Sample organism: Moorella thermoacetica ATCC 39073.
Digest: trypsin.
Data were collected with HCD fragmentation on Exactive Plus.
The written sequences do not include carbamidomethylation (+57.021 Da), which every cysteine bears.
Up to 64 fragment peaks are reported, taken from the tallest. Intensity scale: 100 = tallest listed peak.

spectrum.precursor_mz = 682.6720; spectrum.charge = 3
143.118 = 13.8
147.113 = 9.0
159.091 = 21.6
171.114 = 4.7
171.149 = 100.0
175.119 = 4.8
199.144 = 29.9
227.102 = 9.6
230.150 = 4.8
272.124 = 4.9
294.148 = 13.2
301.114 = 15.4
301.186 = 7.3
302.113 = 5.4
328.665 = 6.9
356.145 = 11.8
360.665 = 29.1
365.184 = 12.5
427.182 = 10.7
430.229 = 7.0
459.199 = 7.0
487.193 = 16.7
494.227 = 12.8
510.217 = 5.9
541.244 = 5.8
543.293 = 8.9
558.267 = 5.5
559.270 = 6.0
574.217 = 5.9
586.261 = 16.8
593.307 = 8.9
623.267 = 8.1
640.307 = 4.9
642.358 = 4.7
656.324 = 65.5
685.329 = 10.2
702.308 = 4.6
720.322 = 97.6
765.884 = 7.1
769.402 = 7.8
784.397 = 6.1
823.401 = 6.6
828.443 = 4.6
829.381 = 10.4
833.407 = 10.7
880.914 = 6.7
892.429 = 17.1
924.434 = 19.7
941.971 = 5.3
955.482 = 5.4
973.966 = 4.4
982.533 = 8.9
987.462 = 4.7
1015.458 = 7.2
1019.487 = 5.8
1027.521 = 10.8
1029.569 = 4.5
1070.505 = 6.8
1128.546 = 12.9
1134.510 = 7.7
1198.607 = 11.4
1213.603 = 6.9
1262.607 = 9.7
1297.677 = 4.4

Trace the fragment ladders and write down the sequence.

The precursor's neutral mass is 2044.994 Da, given m/z 682.6720 and charge 3+.

The y series goes from the C-terminus, and its starting value is water plus a proton (19.018):
y1 147.113: +128.095 = K
y2 294.148: +147.035 = M(+15.99)
y3 365.184: +71.036 = A
y4 494.227: +129.043 = E
y5 623.267: +129.040 = E
y6 720.322: +97.055 = P
y7 833.407: +113.085 = L/I
y8 1019.487: +186.080 = W
y9 1134.510: +115.023 = D
y10 1262.607: +128.097 = K
What is left from the last y ion to MH+: 783.39 = an unresolved gap

The b-ion series, read from the N-terminus, with a start of 1.007 (one proton):
b2 199.144: +198.137 = perhaps V + V
b(n) 685.329: +486.185 = an unresolved gap
b(n) 784.397: +99.068 = V
b(n) 1027.521: +243.124 = possibly D + K, or R + S
b(n) 1213.603: +186.082 = W

From these steps alone: {198.137}{486.185}VKDWLPEEAM[Oxidation]K. Any L could be I.

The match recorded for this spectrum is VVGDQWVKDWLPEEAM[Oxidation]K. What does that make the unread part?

198.137 Da is VV, whose residues add up to 198.137.
486.185 Da is GDQW, whose residues add up to 486.186.
Calculated mass 2044.993 Da; observed 2044.994 Da.

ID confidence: 0.99
Assigned peaks:
- 171.149: a(2)
- 720.322: y(6)
- 656.324: y(6)-CH4SO
- 199.144: b(2)
- 360.665: y(6) 2+
- 159.091: W immonium
- 924.434: y(15) 2+
- 892.429: y(15)-CH4SO 2+
- 487.193: internal-GDQW
- 301.114: internal-GDQ
- 294.148: y(2)
- 494.227: y(4)
- 365.184: y(3)
- 356.145: internal-PEE
- 1198.607: y(10)-CH4SO
- 1027.521: b(9)
- 427.182: internal-PEEA
- 833.407: y(7)
- 685.329: b(6)
- 1262.607: y(10)
- 227.102: internal-PE
- 147.113: y(1)
- 543.293: internal-KDWL
- 623.267: y(5)
- 1134.510: y(9)
- 301.186: y(3)-CH4SO
- 430.229: y(4)-CH4SO
- 328.665: y(6)-CH4SO 2+
- 1213.603: b(10)
- 784.397: b(7)
- 559.270: y(5)-CH4SO
- 574.217: internal-PEEAM[Oxidation]
- 1019.487: y(8)
- 302.113: internal-DW
- 955.482: y(8)-CH4SO
- 941.971: y(16)-CH4SO 2+
- 272.124: internal-VGD
- 230.150: y(2)-CH4SO
- 702.308: y(6)-H2O
- 1297.677: y(11)-CH4SO
- 973.966: y(16) 2+